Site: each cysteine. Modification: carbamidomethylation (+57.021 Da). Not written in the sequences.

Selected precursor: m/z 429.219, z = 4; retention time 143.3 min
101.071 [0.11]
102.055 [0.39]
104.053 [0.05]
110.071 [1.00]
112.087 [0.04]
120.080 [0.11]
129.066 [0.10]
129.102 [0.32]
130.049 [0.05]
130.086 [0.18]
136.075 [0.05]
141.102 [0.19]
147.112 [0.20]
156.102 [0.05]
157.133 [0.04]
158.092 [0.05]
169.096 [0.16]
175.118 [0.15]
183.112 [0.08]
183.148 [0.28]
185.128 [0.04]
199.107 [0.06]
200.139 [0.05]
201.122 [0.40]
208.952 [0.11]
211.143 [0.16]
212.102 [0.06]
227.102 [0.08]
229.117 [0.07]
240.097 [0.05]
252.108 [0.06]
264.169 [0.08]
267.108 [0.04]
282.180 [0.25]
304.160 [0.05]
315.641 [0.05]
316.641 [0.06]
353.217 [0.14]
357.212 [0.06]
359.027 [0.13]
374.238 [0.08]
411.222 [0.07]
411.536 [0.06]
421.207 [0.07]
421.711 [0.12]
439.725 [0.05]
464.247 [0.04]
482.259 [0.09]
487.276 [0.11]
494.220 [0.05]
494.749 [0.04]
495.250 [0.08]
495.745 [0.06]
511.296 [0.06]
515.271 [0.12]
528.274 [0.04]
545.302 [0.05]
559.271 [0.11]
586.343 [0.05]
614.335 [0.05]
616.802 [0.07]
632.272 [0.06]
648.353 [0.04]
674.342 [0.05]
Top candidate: APLAEPEQTEHHNLK
Confidence: 0.99
Lower-ranked matches: nothing close
PTMs: none; Calculated mass: 1712.8482 Da; Explained intensity: 63%; Cleavages seen: 9 of 14; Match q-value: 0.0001
Peak assignments:
- 101.071: imm. Q
- 102.055: imm. E
- 110.071: imm. H
- 129.102: y1-H2O
- 130.086: y1-NH3
- 141.102: a2
- 147.112: y1
- 157.133: internal-LA-CO
- 169.096: b2
- 183.148: internal-PL-CO
- 185.128: internal-LA
- 199.107: internal-EP-CO
- 211.143: internal-PL
- 227.102: internal-EP
- 252.108: internal-HN
- 264.169: b3-H2O
- 267.108: internal-EH
- 282.180: b3
- 353.217: b4
- 357.212: y3-NH3
- 374.238: y3
- 411.222: internal-PLAE
- 411.536: y10(3+)
- 439.725: y7(2+)
- 464.247: b5-H2O
- 482.259: b5
- 494.749: y8-H2O(2+)
- 511.296: y4
- 559.271: y9-H2O(2+)
- 616.802: y10(2+)
- 648.353: y5

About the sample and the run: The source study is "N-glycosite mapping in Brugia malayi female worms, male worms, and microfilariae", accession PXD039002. Organism: Brugia malayi. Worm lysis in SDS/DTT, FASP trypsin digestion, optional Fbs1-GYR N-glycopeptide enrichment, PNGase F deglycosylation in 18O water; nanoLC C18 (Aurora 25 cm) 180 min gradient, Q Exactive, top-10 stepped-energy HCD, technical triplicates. Sample conditions: material: whole worms; time: adult male; treatment: PNGase F deglycosylation in 18O water; extract: total tryptic peptides (no enrichment). Peptides were produced with trypsin as the protease. Acquisition instrument: Q Exactive.